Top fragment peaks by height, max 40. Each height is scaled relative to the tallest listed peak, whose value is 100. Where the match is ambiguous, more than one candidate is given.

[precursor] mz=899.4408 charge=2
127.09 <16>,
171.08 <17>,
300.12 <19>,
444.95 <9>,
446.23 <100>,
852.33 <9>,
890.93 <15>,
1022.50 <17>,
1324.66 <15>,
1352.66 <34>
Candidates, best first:
1. GP(+15.99)SGPQGIRGDKGEP(+15.99)GEK: unlikely
Neutral mass: 1796.867 Da
Identified fragments:
127.09 <16> (unknown),
171.08 <17> (b2),
300.12 <19> (int(GEP(+15.99))),
444.95 <9> (unknown),
446.23 <100> (y4),
852.33 <9> (unknown),
890.93 <15> (precursor-NH3^2),
1022.50 <17> (unknown),
1324.66 <15> (a14),
1352.66 <34> (b14)

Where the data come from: The sample analysed here came from Homo sapiens. Sample details: material: anterior tibialis tendon; extract: fascicle (laser capture). Cleavage enzyme: trypsin. The experiment used Q Exactive as its mass spectrometer.